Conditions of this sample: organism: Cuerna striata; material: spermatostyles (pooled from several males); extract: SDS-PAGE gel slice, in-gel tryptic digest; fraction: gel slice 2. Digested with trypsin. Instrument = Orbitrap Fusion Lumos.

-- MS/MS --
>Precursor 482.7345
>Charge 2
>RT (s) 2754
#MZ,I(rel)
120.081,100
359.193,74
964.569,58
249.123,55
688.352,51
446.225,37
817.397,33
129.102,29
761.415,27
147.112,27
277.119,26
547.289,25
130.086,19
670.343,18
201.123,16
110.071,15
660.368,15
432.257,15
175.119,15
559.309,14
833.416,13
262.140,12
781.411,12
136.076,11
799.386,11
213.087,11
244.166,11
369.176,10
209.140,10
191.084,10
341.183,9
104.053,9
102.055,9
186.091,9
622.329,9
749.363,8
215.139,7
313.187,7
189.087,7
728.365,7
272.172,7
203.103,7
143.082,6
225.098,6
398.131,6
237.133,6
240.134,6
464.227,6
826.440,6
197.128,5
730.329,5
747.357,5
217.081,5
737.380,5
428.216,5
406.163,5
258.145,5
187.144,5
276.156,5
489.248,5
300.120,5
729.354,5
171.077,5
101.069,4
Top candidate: FEELSPDK
ID confidence: 99%
Formula: C43H65N9O16
Calculated mass: 963.4549 Da
Precursor error: -0.5 ppm
Matched intensity: 57%
Cleavages seen: 7 of 7
Protein: T-complex protein 1 subunit epsilon (g.34502, A0A1B6GHV6)
Residues: 346-353
Order taken from the database: none
Labelled peaks:
- immonium E, 102.055
- immonium F, 120.081
- y1-H2O, 129.102
- y1-NH3, 130.086
- y1, 147.112
- internal-LS, 201.123
- internal-PD, 213.087
- a2, 249.123
- y2, 262.140
- b2, 277.119
- internal-SPD, 300.120
- y3-H2O, 341.183
- y3, 359.193
- b3, 406.163
- y4-H2O, 428.216
- y4, 446.225
- y5, 559.309
- y6-H2O, 670.343
- y6, 688.352
- y7-H2O, 799.386
- y7, 817.397